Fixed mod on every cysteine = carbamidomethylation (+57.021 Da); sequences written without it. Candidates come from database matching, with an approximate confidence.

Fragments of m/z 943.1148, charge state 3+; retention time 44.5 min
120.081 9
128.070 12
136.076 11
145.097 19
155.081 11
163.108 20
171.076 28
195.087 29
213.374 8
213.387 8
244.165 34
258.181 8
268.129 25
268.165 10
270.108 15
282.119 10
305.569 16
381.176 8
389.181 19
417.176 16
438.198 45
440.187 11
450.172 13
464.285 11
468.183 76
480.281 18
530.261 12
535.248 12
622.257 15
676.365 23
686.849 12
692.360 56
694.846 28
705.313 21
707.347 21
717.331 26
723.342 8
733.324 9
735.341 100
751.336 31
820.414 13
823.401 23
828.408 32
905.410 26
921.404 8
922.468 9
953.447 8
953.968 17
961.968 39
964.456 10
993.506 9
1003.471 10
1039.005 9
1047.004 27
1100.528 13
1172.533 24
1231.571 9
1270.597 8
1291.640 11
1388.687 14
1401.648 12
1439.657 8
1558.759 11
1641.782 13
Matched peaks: b_8 at 735.34, b_5 at 468.18, y_6 at 692.36, internal P[+15.9949]GPP[+15.9949]G at 438.20, y_19 2+ at 961.97, y_16 2+ at 828.41, b_2 at 195.09, y_13 2+ at 694.85, internal P[+15.9949]G at 171.08, y_21 2+ at 1047.00, b_8-H2O at 717.33, b_10 at 905.41, internal P[+15.9949]GP at 268.13, b_13 at 1172.53, y_7 at 823.40, a_8 at 707.35, b_7 at 622.26, y_13 at 1388.69, b_5-H2O at 450.17, internal P[+15.9949]GPP[+15.9949]GP at 535.25, a_5 at 440.19, y_4 at 464.29, internal PG at 155.08, y_15 at 1558.76, y_12 at 1291.64, internal PGL at 268.17, b_3 at 282.12, Imm-F at 120.08, y_9 at 993.51, y_8 at 922.47, b_16 at 1439.66, b_21 2+ at 953.45, internal P[+15.9949]GPP[+15.9949] at 381.18
Putative peptide: GHSGEPGLP[+15.9949]GPP[+15.9949]GPP[+15.9949]GPP[+15.9949]GQAVMP[+15.9949]DGFIK (confidence 0.50); or GHSGEPGLP[+15.9949]GPP[+15.9949]GPP[+15.9949]GPP[+15.9949]GQAVM[+15.9949]PDGFIK (confidence 0.15)

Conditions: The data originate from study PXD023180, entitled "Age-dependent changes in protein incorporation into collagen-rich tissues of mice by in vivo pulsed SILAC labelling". Taxonomy: Mus musculus. Sample details: treatment: pulsed SILAC heavy lysine diet. Peptides were generated by digestion with trypsin. Fragmentation was done with HCD.